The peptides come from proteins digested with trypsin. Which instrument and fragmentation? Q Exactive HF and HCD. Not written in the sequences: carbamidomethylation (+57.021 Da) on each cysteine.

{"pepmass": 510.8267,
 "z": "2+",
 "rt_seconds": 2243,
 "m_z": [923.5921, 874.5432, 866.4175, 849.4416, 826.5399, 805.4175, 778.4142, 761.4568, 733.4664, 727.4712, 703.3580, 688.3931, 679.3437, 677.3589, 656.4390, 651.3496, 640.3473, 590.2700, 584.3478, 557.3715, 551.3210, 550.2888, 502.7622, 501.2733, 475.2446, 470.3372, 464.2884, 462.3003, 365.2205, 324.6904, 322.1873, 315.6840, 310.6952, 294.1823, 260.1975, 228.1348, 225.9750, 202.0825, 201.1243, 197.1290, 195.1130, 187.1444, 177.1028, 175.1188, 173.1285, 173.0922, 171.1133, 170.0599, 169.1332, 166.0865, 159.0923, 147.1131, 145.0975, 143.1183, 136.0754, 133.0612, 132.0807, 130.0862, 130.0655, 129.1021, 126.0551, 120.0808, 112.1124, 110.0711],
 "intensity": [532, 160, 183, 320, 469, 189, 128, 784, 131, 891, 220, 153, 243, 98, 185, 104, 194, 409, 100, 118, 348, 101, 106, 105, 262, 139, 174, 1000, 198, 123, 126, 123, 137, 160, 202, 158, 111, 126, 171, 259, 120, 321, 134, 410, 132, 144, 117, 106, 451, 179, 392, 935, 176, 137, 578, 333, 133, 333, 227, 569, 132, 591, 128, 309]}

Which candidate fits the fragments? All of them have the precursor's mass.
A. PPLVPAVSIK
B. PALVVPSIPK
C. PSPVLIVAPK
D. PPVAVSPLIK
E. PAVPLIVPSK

PPVAVSPLIK (D).

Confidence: firm
Marked peaks: 129.10 [y1-H2O]; 130.09 [y1-NH3]; 143.12 [internal VA-CO]; 147.11 [y1]; 169.13 [internal PV-CO]; 171.11 [internal VA]; 177.10 [b2-H2O]; 195.11 [b2]; 197.13 [internal PV]; 260.20 [y2]; 294.18 [b3]; 365.22 [b4]; 462.30 [y9^2+]; 464.29 [b5]; 470.34 [y4]; 551.32 [b6]; 557.37 [y5]; 656.44 [y6]; 727.47 [y7]; 733.47 [a8]; 761.46 [b8]; 826.54 [y8]; 874.54 [b9]; 923.59 [y9]